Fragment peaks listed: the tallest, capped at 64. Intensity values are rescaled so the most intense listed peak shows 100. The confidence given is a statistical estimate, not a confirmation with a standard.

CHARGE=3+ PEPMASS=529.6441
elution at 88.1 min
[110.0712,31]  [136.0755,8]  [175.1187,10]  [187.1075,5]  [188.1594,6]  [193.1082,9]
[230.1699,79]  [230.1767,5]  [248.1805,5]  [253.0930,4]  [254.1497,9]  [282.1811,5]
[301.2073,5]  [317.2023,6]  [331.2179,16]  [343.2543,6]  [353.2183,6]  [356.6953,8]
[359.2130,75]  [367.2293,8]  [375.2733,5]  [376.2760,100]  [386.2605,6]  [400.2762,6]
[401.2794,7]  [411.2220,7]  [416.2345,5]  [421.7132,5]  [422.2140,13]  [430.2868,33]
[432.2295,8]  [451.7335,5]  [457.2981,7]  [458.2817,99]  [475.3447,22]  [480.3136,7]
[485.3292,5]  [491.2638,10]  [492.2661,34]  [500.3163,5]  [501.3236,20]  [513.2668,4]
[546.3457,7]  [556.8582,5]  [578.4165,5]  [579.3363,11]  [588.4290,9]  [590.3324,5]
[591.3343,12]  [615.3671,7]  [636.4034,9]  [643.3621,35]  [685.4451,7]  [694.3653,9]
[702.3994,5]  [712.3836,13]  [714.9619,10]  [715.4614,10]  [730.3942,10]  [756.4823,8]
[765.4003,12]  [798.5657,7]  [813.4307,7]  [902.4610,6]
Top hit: (tmt)-EVANSTAN(-nh3)LVK(tmt), 0.75
Peak assignments:
[110.0712,31] [unknown]  [136.0755,8] [unknown]  [175.1187,10] [unknown]  [187.1075,5] [unknown]  [188.1594,6] [unknown]  [193.1082,9] [unknown]
[230.1699,79] [tag ion]  [230.1767,5] [unknown]  [248.1805,5] [unknown]  [253.0930,4] [unknown]  [254.1497,9] [unknown]  [282.1811,5] [unknown]
[301.2073,5] [unknown]  [317.2023,6] [unknown]  [331.2179,16] [a1]  [343.2543,6] [unknown]  [353.2183,6] [unknown]  [356.6953,8] [unknown]
[359.2130,75] [b1]  [367.2293,8] [unknown]  [375.2733,5] [unknown]  [376.2760,100] [y1]  [386.2605,6] [unknown]  [400.2762,6] [unknown]
[401.2794,7] [unknown]  [411.2220,7] [unknown]  [416.2345,5] [unknown]  [421.7132,5] [unknown]  [422.2140,13] [unknown]  [430.2868,33] [a2]
[432.2295,8] [unknown]  [451.7335,5] [unknown]  [457.2981,7] [unknown]  [458.2817,99] [b2]  [475.3447,22] [y2]  [480.3136,7] [unknown]
[485.3292,5] [unknown]  [491.2638,10] [unknown]  [492.2661,34] [unknown]  [500.3163,5] [unknown]  [501.3236,20] [a3]  [513.2668,4] [unknown]
[546.3457,7] [unknown]  [556.8582,5] [unknown]  [578.4165,5] [unknown]  [579.3363,11] [unknown]  [588.4290,9] [y3]  [590.3324,5] [unknown]
[591.3343,12] [unknown]  [615.3671,7] [a4]  [636.4034,9] [unknown]  [643.3621,35] [b4]  [685.4451,7] [y4]  [694.3653,9] [unknown]
[702.3994,5] [a5]  [712.3836,13] [b5-H2O]  [714.9619,10] [unknown]  [715.4614,10] [unknown]  [730.3942,10] [b5]  [756.4823,8] [y5]
[765.4003,12] [unknown]  [798.5657,7] [unknown]  [813.4307,7] [b6-H2O]  [902.4610,6] [unknown]

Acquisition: The sample analysed here came from Sus scrofa domesticus. Sample details: material: lung tissue; tmt mix: control and hydrogen sulfide inhalation lung samples; fraction: fraction 4. enzyme=trypsin. Recorded with HCD fragmentation (instrument: Orbitrap Fusion Lumos).